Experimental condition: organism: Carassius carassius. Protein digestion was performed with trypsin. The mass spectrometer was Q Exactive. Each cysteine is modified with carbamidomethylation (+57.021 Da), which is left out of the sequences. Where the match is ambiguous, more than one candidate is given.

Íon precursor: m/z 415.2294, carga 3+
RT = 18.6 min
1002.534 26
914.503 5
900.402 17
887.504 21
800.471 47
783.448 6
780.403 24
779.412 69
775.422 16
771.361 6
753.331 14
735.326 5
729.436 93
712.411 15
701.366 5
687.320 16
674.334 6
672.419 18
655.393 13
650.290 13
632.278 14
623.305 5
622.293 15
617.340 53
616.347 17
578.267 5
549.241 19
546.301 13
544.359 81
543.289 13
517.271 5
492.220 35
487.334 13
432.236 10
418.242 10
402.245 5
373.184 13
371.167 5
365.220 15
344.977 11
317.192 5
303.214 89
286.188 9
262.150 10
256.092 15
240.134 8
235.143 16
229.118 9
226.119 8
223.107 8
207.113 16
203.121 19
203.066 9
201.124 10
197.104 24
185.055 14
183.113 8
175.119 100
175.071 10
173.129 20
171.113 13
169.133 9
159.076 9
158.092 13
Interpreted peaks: 175.119: y1 +R | 303.214: y2 +K | 487.334: y4 +AL | 544.359: y5 +G | 672.419: y6 +Q | 729.436: y7 +G | 365.220: y7++ | 800.471: y8 +A | 887.504: y9 +S | 1002.534: y10 +D | 158.092: y1-NH3 | 286.188: y2-NH3 | 655.393: y6-NH3 | 712.411: y7-NH3 | 783.448: y8-NH3 | 159.076: int(SA) | 171.113: int(GL) | 175.071: int(DS-CO) | 185.055: int(DS-H2O) | 201.124: int(LD-CO) | 203.066: int(DS) | 229.118: int(LD)
Candidate peptides:
  AGLDSAGQGALKR, probability 99%
Chemical formula: C51H90N18O18
Mass error: -1.3 ppm
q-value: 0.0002
Observed mass: 1242.666 Da